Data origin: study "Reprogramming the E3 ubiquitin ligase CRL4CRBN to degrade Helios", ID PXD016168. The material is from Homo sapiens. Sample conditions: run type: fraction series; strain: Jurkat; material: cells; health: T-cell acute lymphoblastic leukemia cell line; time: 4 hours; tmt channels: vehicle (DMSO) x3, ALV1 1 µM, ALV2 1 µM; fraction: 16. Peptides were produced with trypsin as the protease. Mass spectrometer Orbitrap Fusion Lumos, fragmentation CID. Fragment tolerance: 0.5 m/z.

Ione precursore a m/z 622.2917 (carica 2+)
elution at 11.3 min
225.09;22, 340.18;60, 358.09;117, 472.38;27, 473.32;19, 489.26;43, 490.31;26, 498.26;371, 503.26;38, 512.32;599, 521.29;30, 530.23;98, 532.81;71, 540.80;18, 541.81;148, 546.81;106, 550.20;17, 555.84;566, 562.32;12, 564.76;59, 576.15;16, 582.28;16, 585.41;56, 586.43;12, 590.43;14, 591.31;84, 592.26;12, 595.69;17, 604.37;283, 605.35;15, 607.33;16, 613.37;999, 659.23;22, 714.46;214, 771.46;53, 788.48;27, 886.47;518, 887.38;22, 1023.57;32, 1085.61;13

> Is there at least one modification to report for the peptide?
Yes. To report: a TMT 6/10/11-plex tag on the N-terminus.

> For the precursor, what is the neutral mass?
Subtract 1.00728 from the m/z and multiply the result by 2: 1242.569 Da.

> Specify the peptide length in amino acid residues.
It contains 9 residues.

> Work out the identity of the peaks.
* 340.18 = y3-H2O
* 358.09 = y3
* 472.38 = b2
* 512.32 = b7^2
* 530.23 = y5
* 546.81 = b8-H2O^2
* 555.84 = b8^2
* 585.41 = b3
* 586.43 = b3+i
* 613.37 = parent-H2O^2
* 659.23 = y6
* 714.46 = b4
* 771.46 = b5
* 886.47 = y8 or b6
* 1023.57 = b7

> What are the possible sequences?
(+229.16)-QNLEGDHSD - 99%

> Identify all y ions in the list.
y3, y5 and y6.

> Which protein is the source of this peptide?
Heat shock 70 kDa protein 4L (HSPA4L, O95757), residues 501 to 509.

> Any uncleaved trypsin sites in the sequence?
Count: 0.

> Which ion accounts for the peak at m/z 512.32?
Ion b7^2 is the peak at m/z 512.32: the first 7 residues (QNLEGDH), charge 2+.